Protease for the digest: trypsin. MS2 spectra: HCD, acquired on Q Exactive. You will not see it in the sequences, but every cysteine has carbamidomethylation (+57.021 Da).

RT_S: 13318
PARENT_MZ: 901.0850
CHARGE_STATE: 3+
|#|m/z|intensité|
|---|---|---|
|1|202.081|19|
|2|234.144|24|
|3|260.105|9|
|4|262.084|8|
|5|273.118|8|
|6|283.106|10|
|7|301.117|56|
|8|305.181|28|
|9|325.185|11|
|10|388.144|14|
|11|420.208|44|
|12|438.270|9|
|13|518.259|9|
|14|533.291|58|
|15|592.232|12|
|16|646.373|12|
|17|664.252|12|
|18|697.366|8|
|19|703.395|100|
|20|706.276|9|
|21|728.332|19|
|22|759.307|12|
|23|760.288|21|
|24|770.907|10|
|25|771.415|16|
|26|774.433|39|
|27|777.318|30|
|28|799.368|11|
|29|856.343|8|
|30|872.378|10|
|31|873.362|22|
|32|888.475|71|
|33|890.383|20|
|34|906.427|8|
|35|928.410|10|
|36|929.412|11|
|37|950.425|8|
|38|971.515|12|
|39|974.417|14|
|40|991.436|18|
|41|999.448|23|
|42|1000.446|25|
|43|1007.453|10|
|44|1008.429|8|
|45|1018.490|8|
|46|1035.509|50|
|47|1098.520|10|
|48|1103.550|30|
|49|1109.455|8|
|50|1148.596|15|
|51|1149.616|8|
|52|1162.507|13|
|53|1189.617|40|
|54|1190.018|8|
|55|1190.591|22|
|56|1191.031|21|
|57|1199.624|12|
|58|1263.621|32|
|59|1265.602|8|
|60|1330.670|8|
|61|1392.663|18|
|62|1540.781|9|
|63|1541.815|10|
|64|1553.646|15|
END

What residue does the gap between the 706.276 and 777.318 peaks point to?
Measured gap 71.042 versus residue mass 71.037: a match to alanine (A).

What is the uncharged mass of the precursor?
Taking the proton mass 1.00728 off the m/z and then multiplying by 3 gives 2700.233 Da.

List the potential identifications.
NSGEGFNALTGNFEDLM[+15.9949]NAGILDASK (very high, 99%)

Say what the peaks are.
703.395: y7 | 888.475: y9 | 533.291: y5 | 1035.509: y10 | 420.208: y4 | 774.433: y8 | 1263.621: y12 | 777.318: b8 | 305.181: y3 | 234.144: y2 | 873.362: b9-NH3 | 760.288: b8-NH3 | 202.081: b2 | 991.436: b10 | 1392.663: y13 | 1553.646: b15 | 1148.596: y11 | 974.417: b10-NH3 | 388.144: b4 | 1162.507: b12 | 646.373: y6 | 971.515: y10-CH4SO | 759.307: b8-H2O | 1199.624: y12-CH4SO | 592.232: b6 | 872.378: b9-H2O | 518.259: y10 2+ | 706.276: b7 | 1018.490: y10-NH3 | 262.084: M[+15.9949]N internal | 273.118: TGN internal | 906.427: y17 2+